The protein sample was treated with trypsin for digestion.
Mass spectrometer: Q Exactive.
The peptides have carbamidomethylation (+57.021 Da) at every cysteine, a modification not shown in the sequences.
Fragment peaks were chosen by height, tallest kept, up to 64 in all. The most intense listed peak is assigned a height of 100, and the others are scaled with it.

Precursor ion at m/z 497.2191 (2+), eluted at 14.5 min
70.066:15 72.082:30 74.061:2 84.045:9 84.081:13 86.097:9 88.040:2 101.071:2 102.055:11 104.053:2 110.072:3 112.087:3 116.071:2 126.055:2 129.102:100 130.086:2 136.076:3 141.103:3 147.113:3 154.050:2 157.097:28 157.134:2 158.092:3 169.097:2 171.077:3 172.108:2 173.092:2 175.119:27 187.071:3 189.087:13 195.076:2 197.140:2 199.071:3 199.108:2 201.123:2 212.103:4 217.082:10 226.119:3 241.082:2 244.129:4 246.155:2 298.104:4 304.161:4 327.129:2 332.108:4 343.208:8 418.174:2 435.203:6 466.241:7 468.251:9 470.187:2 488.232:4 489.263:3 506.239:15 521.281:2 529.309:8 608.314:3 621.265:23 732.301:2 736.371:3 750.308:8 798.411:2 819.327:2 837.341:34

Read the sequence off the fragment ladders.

The precursor appears at m/z 497.2191 with charge 2+; its neutral mass is 992.424 Da.

Here is the y series, read from the C-terminus and starting from water plus a proton (19.018):
y1 175.119: +156.101 = R
y2 304.161: +129.042 = E
y3 435.203: +131.042 = M
y4 506.239: +71.036 = A
y5 621.265: +115.026 = D
y6 750.308: +129.043 = E
y7 837.341: +87.033 = S
Last y -> MH+ (whole peptide): 156.09 = a gap that could be R, or G + V

b ions in order from the N-terminus, measured from a proton (1.007):
b? 157.097: +156.090 = a gap that could be R, or G + V
b? 244.129: +87.032 = S
b? 819.327: +575.198 = unidentified residues
Beyond the last b ion, up to the whole peptide (MH+, less water): 156.09 = R

Together the steps give <gap 156.090>SEDAMER, with each open stretch written as its mass.

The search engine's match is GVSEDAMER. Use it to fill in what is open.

The gap of 156.090 is GV, calculated 156.090.
Its calculated mass is 992.423 Da, and the precursor gives 992.424.

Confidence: 99%
Explained peaks:
- y1 +R, 175.119
- y2 +E, 304.161
- y3 +M, 435.203
- y4 +A, 506.239
- y5 +D, 621.265
- y6 +E, 750.308
- y7 +S, 837.341
- b2 +GV, 157.097
- b3 +S, 244.129
- b8, 819.327
- y1-17, 158.092
- y3-17, 418.174
- y4-18, 488.232
- y6-18, 732.301
- b3-18, 226.119
- b5-18, 470.187
- a2, 129.102
- int. DA, 187.071
- int. SE-28, 189.087
- int. SE-18, 199.071
- int. SE, 217.082
- int. SED, 332.108
- imm. V, 72.082
- imm. E-18, 84.045
- imm. D, 88.040
- imm. E, 102.055
- imm. M, 104.053
- imm. R-17, 112.087